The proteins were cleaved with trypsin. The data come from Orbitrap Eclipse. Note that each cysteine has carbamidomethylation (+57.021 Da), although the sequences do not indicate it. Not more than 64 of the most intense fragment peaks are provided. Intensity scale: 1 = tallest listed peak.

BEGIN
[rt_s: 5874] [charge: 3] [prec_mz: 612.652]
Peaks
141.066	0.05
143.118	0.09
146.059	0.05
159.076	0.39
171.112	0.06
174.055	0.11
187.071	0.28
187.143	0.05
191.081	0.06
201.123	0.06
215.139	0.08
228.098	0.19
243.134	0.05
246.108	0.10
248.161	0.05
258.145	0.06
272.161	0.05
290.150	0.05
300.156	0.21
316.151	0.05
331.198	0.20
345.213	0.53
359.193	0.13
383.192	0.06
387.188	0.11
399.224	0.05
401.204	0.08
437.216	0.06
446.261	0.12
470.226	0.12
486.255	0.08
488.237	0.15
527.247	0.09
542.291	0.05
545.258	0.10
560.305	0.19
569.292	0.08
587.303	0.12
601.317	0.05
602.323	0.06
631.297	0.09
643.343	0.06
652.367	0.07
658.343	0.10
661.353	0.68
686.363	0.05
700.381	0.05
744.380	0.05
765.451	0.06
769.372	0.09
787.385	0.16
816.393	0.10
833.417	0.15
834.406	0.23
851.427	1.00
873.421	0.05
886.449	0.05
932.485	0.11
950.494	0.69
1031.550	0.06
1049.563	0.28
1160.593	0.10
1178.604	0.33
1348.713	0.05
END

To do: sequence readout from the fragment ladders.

The precursor sits at m/z 612.652 with charge 3+, so the neutral mass is 1834.934 Da.

The y series is read from the C-terminus and starts from water plus a proton (19.018):
y2 248.161: +229.143 = perhaps K + T (order unknown)
y3 345.213: +97.052 = P
y4 446.261: +101.048 = T
y5 560.305: +114.044 = N
y6 661.353: +101.048 = T
y7 851.427: +190.074 = W(+3.99)
y8 950.494: +99.067 = V
y9 1049.563: +99.069 = V
y10 1178.604: +129.041 = E
y12 1348.713: +170.109 = perhaps A + V, or G + L/I (order unknown)
From the last y ion up to MH+: 487.23 = a gap, not read here

The b ions, taken from the N-terminus, build up from a proton (1.007):
b? 187.071: +186.064 = perhaps W, or A + D, or E + G (order unknown)
b? 300.156: +113.085 = L/I
b? 401.204: +101.048 = T
b? 488.237: +87.033 = S
b? 545.258: +57.021 = G
b? 658.343: +113.085 = L/I
b? 787.385: +129.042 = E
b? 886.449: +99.064 = V

Putting the steps together: (186.064 Da)LTSGLEVVW(kyn)TNTP(229.143 Da). This is not a full sequence. Mass does not tell L from I, so L stands for either.

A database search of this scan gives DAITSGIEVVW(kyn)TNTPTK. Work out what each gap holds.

Gap 186.064 -> DA (186.064)
Gap 229.143 -> TK (229.143)
The whole peptide comes to 1834.931 Da, against 1834.934 measured.

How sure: highly likely, 90%
Explained peaks: 143.118 internal-GI-CO, 159.076 a2, 171.112 internal-GI, 187.071 b2, 187.143 internal-IT-CO, 215.139 internal-IT, 228.098 internal-TSG-H2O, 243.134 internal-IE, 246.108 internal-TSG, 248.161 y2, 258.145 internal-SGI, 272.161 a3, 290.150 internal-VW(kyn), 300.156 b3, 345.213 y3, 359.193 internal-ITSG, 383.192 b4-H2O, 387.188 internal-SGIE, 399.224 internal-GIEV, 401.204 b4, 446.261 y4, 470.226 b5-H2O, 488.237 b5, 527.247 b6-H2O, 542.291 y5-H2O, 545.258 b6, 560.305 y5, 643.343 y6-H2O, 658.343 b7, 661.353 y6, 769.372 b8-H2O, 787.385 b8, 833.417 y7-H2O, 834.406 y7-NH3, 851.427 y7, 886.449 b9, 932.485 y8-H2O, 950.494 y8, 1031.550 y9-H2O, 1049.563 y9, 1160.593 y10-H2O, 1178.604 y10, 1348.713 y12